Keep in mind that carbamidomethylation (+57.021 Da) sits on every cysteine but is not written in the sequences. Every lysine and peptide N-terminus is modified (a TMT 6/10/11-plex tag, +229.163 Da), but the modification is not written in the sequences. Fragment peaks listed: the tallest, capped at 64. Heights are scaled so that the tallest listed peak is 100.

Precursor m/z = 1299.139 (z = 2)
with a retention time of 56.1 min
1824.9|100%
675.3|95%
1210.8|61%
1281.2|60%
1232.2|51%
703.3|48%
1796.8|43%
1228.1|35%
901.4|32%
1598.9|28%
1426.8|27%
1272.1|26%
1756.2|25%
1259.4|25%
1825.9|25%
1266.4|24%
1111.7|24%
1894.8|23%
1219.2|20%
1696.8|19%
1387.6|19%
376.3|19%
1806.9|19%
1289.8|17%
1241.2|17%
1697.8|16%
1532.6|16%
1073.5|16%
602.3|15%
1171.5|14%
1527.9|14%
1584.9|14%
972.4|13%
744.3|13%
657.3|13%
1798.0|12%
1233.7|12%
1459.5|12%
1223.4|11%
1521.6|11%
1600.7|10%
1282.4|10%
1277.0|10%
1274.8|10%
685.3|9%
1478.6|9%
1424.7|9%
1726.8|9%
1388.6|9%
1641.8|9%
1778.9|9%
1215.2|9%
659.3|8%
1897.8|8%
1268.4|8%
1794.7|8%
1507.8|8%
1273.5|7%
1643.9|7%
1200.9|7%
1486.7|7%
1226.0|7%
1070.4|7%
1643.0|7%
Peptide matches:
1) PSSTTPTPLVSETGGNS[Phospho]PSDK	95%
Molecular formula: C101[13C]8H180N25[15N]2O43P | Monoisotopic mass: 2596.2675 Da | Explained intensity: 58% | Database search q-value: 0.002 | Protein's organism: Homo sapiens | Precursor neutral mass: 2596.263 Da | Stretches of unproven order: P1-T4, P6-T7, P8-L9, S11-E12, N16-S17, P18-D20
Peak identities:
1824.9|100% b17-H3PO4+
675.3|95% y4+
1210.8|61% b10+
1281.2|60% none
1232.2|51% none
703.3|48% b5+
1796.8|43% y16-H3PO4+
1228.1|35% none
901.4|32% b7+
1598.9|28% y14-H3PO4+
1426.8|27% b12+
1272.1|26% none
1756.2|25% none
1259.4|25% none
1825.9|25% b17-H3PO4+ M+1
1266.4|24% none
1111.7|24% b9+
1894.8|23% y16+
1219.2|20% none
1696.8|19% y14+
1387.6|19% y11+
376.3|19% y1+
1806.9|19% none
1289.8|17% y11-H3PO4+
1241.2|17% none
1697.8|16% y14+ M+1
1532.6|16% none
1073.5|16% y9-H3PO4+
602.3|15% b4+
1171.5|14% y9+
1527.9|14% b13+
1584.9|14% b14+
972.4|13% y8-H3PO4+
744.3|13% y5-H3PO4+
657.3|13% none
1798.0|12% none
1233.7|12% none
1459.5|12% none
1223.4|11% none
1521.6|11% none
1600.7|10% none
1282.4|10% none
1277.0|10% none
1274.8|10% none
685.3|9% b5-H2O+
1478.6|9% none
1424.7|9% none
1726.8|9% none
1388.6|9% none
1641.8|9% b15+
1778.9|9% none
1215.2|9% none
659.3|8% none
1897.8|8% y17-H3PO4+
1268.4|8% none
1794.7|8% none
1507.8|8% none
1273.5|7% none
1643.9|7% none
1200.9|7% none
1486.7|7% y12+
1226.0|7% none
1070.4|7% y8+
1643.0|7% b15+ M+1

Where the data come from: The sample was prepared from Homo sapiens. Conditions of this sample: strain: HEK293T; material: cells; extract: phosphopeptide enrichment (Fe-NTA); fraction: 5. Digest: trypsin. Data were collected with CID fragmentation on Orbitrap Fusion Lumos. Expect fragment mass errors of up to 0.5 m/z.